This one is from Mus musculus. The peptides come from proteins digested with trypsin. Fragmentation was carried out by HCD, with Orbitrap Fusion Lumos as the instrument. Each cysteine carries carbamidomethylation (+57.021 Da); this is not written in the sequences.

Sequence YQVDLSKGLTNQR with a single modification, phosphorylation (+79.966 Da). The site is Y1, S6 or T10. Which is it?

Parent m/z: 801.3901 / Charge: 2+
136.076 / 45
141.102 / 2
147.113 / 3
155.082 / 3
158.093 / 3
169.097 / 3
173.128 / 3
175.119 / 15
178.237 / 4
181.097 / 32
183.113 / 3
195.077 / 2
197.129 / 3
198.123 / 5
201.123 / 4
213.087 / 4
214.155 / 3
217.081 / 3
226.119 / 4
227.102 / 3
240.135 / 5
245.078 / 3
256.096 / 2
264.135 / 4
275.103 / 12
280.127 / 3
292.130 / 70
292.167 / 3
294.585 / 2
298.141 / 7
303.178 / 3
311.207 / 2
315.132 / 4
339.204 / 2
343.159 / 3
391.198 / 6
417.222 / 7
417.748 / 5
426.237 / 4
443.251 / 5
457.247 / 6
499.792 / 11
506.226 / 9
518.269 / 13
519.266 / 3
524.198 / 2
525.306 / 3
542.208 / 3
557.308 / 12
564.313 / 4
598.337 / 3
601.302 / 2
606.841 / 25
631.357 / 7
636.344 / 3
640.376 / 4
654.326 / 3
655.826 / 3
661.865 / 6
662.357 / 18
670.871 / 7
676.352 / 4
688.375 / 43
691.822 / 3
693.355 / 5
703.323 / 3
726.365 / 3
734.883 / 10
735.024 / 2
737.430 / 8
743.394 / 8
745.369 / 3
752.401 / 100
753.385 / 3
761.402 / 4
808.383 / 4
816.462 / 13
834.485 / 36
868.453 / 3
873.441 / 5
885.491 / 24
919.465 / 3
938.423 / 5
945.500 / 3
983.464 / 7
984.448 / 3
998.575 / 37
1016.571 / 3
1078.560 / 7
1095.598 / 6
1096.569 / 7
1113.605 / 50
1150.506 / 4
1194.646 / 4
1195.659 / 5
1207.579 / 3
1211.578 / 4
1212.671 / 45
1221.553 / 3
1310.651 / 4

What is seen for y4 at 518.269, y6 at 688.375 and y7 at 816.462 fits S6 and does not fit T10. The site that agrees with b2 at 292.130, b4 at 506.226 and y8 at 983.464 is S6 and not Y1. The peptide is YQVDLS[Phospho]KGLTNQR, with the modification on S6.

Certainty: 0.99
Ion assignments:
- 136.076: Y immonium
- 158.093: y1-NH3
- 175.119: y1
- 264.135: a2
- 275.103: b2-NH3
- 292.130: b2
- 303.178: y2
- 343.159: internal-QVD
- 391.198: b3
- 417.222: y3
- 443.251: y8-H3PO4++
- 499.792: y9-H3PO4++
- 506.226: b4
- 518.269: y4
- 557.308: y10-H3PO4++
- 601.302: b5-H2O
- 606.841: y11-H3PO4++
- 631.357: y5
- 655.826: y11++
- 670.871: y12-H3PO4++
- 688.375: y6
- 752.401: precursor-H3PO4++
- 816.462: y7
- 873.441: b8-H3PO4
- 885.491: y8-H3PO4
- 983.464: y8
- 998.575: y9-H3PO4
- 1113.605: y10-H3PO4
- 1211.578: y10
- 1212.671: y11-H3PO4
- 1310.651: y11